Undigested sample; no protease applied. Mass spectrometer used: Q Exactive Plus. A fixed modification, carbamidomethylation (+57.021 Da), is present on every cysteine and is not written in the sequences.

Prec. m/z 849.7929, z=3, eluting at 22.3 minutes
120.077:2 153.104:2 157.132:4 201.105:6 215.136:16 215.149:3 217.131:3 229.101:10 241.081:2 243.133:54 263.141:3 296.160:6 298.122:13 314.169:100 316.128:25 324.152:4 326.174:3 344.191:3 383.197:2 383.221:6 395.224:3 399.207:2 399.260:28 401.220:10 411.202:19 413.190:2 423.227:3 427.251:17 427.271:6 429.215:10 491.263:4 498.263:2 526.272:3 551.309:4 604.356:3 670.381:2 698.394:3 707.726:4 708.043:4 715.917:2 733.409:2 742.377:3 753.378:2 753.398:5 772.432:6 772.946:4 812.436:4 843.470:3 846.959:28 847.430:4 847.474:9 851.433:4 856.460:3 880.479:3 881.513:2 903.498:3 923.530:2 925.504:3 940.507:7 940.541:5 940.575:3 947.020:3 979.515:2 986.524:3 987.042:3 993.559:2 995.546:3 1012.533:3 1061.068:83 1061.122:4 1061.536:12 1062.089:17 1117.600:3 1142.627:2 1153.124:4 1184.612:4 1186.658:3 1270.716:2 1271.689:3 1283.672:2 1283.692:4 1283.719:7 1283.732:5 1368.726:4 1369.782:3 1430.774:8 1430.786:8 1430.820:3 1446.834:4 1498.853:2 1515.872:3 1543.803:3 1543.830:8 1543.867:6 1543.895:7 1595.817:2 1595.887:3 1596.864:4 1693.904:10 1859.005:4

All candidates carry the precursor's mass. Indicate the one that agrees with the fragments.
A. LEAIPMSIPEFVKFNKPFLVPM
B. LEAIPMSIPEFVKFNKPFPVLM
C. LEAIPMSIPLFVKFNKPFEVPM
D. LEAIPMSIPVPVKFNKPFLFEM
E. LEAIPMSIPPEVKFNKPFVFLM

Option E: LEAIPMSIPPEVKFNKPFVFLM.

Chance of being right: 0.99
Peak annotations: {"internal PM-28": 201.105, "a2": 215.136, "internal PM": 229.101, "b2": 243.133, "y2": 263.141, "b3-18": 296.160, "b3": 314.169, "internal PPE": 324.152, "a4": 399.260, "b4": 427.251, "internal IPMS": 429.215, "y4-18": 491.263, "y8^2+": 498.263, "b7": 742.377, "y6": 753.398, "y14^2+": 846.959, "y15^2+": 903.498, "y16^2+": 947.020, "y8": 995.546, "y17^2+": 1012.533, "y18^2+": 1061.068, "y19^2+": 1117.600, "y9": 1142.627, "y20^2+": 1153.124, "y10": 1270.716, "y11": 1369.782, "y13": 1595.887}